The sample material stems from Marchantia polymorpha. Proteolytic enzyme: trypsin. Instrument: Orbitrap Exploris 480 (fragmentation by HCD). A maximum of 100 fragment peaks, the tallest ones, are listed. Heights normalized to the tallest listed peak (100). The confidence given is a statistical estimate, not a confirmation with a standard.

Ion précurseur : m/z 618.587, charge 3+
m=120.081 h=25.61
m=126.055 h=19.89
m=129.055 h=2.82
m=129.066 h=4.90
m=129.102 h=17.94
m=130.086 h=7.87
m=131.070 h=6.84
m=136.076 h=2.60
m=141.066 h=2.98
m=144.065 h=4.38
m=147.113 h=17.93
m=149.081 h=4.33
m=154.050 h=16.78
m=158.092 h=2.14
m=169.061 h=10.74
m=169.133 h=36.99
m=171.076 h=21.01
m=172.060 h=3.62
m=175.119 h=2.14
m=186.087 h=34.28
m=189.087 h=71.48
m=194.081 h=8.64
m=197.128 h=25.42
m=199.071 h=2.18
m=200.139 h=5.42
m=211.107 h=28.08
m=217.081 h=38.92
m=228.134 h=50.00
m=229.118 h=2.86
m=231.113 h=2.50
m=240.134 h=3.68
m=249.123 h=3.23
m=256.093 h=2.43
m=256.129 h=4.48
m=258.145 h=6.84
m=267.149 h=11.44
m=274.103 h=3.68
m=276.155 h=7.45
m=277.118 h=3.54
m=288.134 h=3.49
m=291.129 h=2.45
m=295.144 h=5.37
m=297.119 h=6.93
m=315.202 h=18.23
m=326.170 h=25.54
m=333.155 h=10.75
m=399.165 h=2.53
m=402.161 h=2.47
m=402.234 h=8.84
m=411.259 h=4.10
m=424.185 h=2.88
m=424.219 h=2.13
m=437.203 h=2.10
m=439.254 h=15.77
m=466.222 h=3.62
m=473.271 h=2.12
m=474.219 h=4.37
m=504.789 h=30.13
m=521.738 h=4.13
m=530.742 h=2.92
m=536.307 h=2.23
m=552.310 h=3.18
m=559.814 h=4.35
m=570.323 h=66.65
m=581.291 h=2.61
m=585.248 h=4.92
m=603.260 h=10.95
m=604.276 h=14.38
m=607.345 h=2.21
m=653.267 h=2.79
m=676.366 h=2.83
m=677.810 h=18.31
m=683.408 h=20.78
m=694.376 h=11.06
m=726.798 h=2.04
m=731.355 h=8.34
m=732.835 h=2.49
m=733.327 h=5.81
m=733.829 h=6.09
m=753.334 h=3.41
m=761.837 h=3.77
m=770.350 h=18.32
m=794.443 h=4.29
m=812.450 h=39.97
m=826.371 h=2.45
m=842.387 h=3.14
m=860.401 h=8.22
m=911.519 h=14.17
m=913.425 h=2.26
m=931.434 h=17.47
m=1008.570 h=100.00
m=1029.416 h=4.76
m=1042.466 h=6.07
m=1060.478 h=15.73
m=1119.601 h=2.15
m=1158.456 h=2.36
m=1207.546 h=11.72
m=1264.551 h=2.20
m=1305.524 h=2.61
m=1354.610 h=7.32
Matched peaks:
147.113 → y1
276.155 → y2
1029.416 → y8
1158.456 → y9
1305.524 → y10
653.267 → y10^2+
726.798 → y11^2+
217.081 → b2
274.103 → b3
402.161 → b4
129.102 → y1-H2O
130.086 → y1-NH3
258.145 → y2-H2O
474.219 → y4-H3PO4
603.260 → y5-H3PO4
731.355 → y6-H3PO4
860.401 → y7-H3PO4
931.434 → y8-H3PO4
466.222 → y8-H3PO4^2+
1060.478 → y9-H3PO4
530.742 → y9-H3PO4^2+
1207.546 → y10-H3PO4
604.276 → y10-H3PO4^2+
1354.610 → y11-H3PO4
677.810 → y11-H3PO4^2+
770.350 → y13-H3PO4^2+
199.071 → b2-H2O
256.093 → b3-H2O
1264.551 → b11-H2O
189.087 → a2
333.155 → internal GQF
424.185 → internal FFE
120.081 → Imm-F
Shortlist:
1. SEGQFFEAEKES(ph)EEK: 98%
Modifications: phosphorylation on S12
Molecular formula: C76H113N18O34P
Organism: Marchantia polymorpha
Precursor neutral mass: 1852.739 Da
Residues the ladder does not order: S1-E2, A8-E13